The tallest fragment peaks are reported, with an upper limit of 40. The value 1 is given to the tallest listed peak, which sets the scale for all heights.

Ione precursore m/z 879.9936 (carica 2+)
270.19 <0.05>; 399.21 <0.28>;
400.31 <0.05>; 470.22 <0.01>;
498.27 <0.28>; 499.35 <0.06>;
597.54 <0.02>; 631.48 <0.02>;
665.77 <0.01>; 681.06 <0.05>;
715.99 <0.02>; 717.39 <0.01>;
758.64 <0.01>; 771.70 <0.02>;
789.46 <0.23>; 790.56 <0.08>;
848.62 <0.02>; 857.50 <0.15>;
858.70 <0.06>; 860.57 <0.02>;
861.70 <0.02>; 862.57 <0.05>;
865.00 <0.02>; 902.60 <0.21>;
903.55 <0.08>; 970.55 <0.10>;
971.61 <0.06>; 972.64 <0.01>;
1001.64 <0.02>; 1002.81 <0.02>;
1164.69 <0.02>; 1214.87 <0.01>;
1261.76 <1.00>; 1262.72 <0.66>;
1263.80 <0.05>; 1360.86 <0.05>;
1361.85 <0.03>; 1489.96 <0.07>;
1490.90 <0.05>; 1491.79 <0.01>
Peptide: [Carbamidomethyl]-VIEVPYVLPFLAEGR
Estimated probability: 75%
Explained peaks:
| m/z | ion |
|---|---|
| 270.19 | b2 |
| 399.21 | b3 |
| 400.31 | b3 iso1 |
| 498.27 | b4 |
| 499.35 | b4 iso1 |
| 681.06 | y12(2+) |
| 789.46 | y7 |
| 790.56 | y7 iso1 |
| 857.50 | b7 |
| 858.70 | b7 iso1 |
| 902.60 | y8 |
| 903.55 | y8 iso1 |
| 970.55 | b8 |
| 971.61 | b8 iso1 |
| 1001.64 | y9 |
| 1164.69 | y10 |
| 1261.76 | y11 |
| 1262.72 | y11 iso1 |
| 1360.86 | y12 |
| 1361.85 | y12 iso1 |
| 1489.96 | y13 |
| 1490.90 | y13 iso1 |

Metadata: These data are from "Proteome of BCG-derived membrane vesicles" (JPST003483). The specimen is from Mycobacterium tuberculosis variant bovis BCG. The proteomes of membrane vesicles (extracellular vesicles) from Mycobacterium bovis BCG were compared between two culture conditions: static culture in Sauton's medium, used for vaccine production, and planktonic culture in Mueller-Hinton II broth. Two samples came from each condition. The sample: strain: BCG; material: membrane vesicles; extract: SDS-PAGE in-gel tryptic digest. The sample was digested using trypsin. What were the spectra measured on? LTQ Orbitrap Velos Pro. Fragment masses are of low resolution, good to about 0.5 m/z.